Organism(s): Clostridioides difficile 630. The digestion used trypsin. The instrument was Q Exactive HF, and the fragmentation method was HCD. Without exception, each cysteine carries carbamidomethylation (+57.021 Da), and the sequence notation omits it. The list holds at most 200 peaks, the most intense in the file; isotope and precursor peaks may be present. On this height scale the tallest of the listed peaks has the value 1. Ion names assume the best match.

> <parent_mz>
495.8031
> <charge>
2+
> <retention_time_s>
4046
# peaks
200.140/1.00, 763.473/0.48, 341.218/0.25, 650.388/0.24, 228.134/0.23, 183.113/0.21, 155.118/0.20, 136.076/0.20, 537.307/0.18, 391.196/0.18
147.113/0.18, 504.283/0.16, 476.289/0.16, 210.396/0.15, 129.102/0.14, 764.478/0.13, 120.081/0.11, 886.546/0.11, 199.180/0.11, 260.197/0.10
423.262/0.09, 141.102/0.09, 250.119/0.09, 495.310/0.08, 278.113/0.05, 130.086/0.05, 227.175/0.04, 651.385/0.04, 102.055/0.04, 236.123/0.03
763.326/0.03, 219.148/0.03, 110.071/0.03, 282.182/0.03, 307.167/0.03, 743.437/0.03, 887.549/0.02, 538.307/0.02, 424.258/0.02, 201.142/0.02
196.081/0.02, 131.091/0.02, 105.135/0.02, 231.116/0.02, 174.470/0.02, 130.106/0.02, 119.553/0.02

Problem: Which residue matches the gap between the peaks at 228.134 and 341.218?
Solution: It works out to 113.084, which fits leucine or isoleucine (L/I) (residue mass 113.084).

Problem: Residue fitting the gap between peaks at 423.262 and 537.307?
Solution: They sit 114.045 apart, and that matches asparagine (N) (residue mass 114.043).

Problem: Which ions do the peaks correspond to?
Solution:
129.102: y1-H2O
130.086: y1-NH3
130.106: y1-H2O isotope
136.076: immonium Y
147.113: y1
199.180: int IL-CO
200.140: a2
201.142: a2 isotope
227.175: int IL
228.134: b2
250.119: int NY-CO
260.197: y2
278.113: int NY
341.218: b3
391.196: int INY
423.262: y3
504.283: int LINY
537.307: y4
538.307: y4 isotope
650.388: y5
763.473: y6
764.478: y6 isotope

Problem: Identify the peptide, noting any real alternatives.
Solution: NILINYIK
Confidence in the match: 99%

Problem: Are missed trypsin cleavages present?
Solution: None were missed.

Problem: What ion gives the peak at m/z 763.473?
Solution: m/z 763.473 is identified as y6, representing the last 6 residues (LINYIK), charge 1+.